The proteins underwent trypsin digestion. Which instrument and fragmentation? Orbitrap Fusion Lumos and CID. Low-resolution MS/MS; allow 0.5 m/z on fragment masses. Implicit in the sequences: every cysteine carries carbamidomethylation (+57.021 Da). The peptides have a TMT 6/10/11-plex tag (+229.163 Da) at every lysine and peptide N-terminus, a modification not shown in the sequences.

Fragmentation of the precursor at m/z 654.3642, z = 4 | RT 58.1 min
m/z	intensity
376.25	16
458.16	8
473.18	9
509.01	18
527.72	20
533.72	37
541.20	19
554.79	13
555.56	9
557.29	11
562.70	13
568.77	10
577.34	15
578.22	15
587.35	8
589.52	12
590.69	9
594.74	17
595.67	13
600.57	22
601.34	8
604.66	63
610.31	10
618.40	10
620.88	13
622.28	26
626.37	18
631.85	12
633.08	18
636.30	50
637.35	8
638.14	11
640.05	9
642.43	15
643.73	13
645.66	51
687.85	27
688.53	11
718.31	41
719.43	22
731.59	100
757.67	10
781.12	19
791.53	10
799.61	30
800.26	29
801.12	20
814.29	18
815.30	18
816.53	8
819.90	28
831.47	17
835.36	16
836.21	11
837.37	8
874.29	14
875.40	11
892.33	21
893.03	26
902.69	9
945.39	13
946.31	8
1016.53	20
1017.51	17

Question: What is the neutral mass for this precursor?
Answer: (m/z − 1.00728) × 4 = 2613.428 Da.

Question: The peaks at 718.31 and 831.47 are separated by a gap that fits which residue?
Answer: Measured gap 113.16 versus residue mass 113.08: a match to leucine or isoleucine (L/I).

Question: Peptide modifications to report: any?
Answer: The answer is no.

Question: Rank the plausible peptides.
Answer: VEFLLNAHSSKDEVQNAVR (99%)

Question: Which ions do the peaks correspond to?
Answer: 458.16 is b2+; 533.72 is y12+++; 577.34 is a3+ or b8++; 587.35 is y5+; 620.88 is b9++; 687.85 is y10++; 718.31 is b4+; 719.43 is b4+ iso1; 731.59 is y11++; 815.30 is y7+; 831.47 is b5+; 835.36 is y13++; 892.33 is y14++; 945.39 is b6+; 946.31 is b6+ iso1; 1016.53 is b7+

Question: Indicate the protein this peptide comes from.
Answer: Collagen alpha-3(VI) chain (COL6A3, A0A8D0XST9), residues 1281 to 1299 (other genes whose proteins hold it: 97).

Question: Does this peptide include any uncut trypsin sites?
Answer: 1; cleavage was missed after K11.

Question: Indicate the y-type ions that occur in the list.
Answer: y5, y7, y10, y11, y12, y13 and y14.